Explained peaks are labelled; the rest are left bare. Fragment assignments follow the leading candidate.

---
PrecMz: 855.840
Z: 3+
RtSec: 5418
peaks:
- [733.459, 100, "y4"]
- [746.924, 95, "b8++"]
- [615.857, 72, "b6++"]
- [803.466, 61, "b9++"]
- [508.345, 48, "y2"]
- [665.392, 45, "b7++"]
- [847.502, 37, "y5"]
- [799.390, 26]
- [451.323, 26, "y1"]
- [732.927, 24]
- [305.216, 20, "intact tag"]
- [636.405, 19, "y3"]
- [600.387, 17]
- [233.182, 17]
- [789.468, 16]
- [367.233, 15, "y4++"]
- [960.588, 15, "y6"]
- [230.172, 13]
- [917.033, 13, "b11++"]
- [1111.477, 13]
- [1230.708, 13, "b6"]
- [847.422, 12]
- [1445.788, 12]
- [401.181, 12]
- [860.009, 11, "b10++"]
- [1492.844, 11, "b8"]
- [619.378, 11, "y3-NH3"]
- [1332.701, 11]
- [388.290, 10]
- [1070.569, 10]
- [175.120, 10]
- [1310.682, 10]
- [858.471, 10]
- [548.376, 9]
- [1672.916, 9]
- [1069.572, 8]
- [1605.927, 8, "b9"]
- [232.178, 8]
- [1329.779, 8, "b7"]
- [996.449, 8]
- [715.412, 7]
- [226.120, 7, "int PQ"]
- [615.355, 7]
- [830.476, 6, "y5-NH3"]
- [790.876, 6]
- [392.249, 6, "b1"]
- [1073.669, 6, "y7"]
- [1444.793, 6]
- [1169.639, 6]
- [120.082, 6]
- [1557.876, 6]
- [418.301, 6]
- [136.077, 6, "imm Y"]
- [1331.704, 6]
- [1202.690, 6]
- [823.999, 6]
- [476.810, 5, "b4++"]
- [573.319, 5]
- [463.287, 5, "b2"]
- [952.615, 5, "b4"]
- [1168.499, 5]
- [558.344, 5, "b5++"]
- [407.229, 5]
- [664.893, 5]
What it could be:
  [TMTpro]-SAGK[TMTpro]YDVYLINPQGK[TMTpro] 0.99
Chemical formula: C99[13C]21H192N22[15N]6O32
Theoretical neutral mass: 2564.4784 Da
Explained intensity: 66%
Bond coverage: 13 of 14
Source protein: Methyl-CpG-binding protein 2 (Mecp2, Q9Z2D6)
Residues: 116-130
Protein's organism: Mus musculus

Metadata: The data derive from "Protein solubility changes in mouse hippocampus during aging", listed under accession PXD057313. The sample originates from Mus musculus. Hippocampal tissue fractions run on short gels, in-gel trypsin digestion, TMT18-plex labelling, pooled, basic pH RP fractionation, nano C18 90 min gradient LC-MS/MS on Orbitrap Exploris 480, data-dependent HCD. Experimental condition: run type: fraction series; material: hippocampus; fraction: 20. Proteins were subjected to digestion with trypsin. The spectra come from Orbitrap Exploris 480, and fragmentation was by HCD.